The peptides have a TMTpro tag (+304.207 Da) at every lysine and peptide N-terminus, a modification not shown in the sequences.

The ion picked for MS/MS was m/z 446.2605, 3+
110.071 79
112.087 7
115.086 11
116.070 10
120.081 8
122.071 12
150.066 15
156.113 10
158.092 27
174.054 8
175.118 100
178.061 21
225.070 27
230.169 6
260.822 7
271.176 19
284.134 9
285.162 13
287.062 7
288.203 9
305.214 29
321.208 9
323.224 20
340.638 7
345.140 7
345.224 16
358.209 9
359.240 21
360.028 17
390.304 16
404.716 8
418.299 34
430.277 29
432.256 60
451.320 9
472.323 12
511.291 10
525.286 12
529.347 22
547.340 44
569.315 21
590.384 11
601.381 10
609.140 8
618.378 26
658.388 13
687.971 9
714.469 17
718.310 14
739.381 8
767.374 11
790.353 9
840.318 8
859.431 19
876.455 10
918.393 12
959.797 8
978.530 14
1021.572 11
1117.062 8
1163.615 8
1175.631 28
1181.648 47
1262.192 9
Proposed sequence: RW[Dioxidation]EVAALR (90%)
Modified residues: dioxidation on W2 | Mass error: +1.0 ppm | Precursor neutral mass: 1335.760 Da | Residues the ladder does not order: none
Assigned peaks:
110.071 79 ?
112.087 7 R-NH3 immonium
115.086 11 ?
116.070 10 ?
120.081 8 ?
122.071 12 ?
150.066 15 ?
156.113 10 ?
158.092 27 y1-NH3
174.054 8 ?
175.118 100 y1
178.061 21 ?
225.070 27 ?
230.169 6 ?
260.822 7 ?
271.176 19 y2-NH3
284.134 9 ?
285.162 13 ?
287.062 7 ?
288.203 9 y2
305.214 29 whole tag
321.208 9 ?
323.224 20 ?
340.638 7 ?
345.140 7 ?
345.224 16 ?
358.209 9 ?
359.240 21 y3
360.028 17 ?
390.304 16 ?
404.716 8 b3(2+)
418.299 34 ?
430.277 29 y4
432.256 60 ?
451.320 9 ?
472.323 12 ?
511.291 10 ?
525.286 12 b6(2+)
529.347 22 y5
547.340 44 ?
569.315 21 ?
590.384 11 ?
601.381 10 ?
609.140 8 ?
618.378 26 ?
658.388 13 y6
687.971 9 ?
714.469 17 ?
718.310 14 ?
739.381 8 ?
767.374 11 ?
790.353 9 ?
840.318 8 ?
859.431 19 y7-NH3
876.455 10 y7
918.393 12 ?
959.797 8 ?
978.530 14 b5
1021.572 11 ?
1117.062 8 ?
1163.615 8 ?
1175.631 28 ?
1181.648 47 ?
1262.192 9 ?

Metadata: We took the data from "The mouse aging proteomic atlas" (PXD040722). Sample organism: Mus musculus. The sample: strain: C57BL/6J; genotype: wild type; mixed in run: ages 6, 15, 24 and 30 months. The protein sample was treated with trypsin for digestion. Note that the instrument was Orbitrap Fusion Lumos.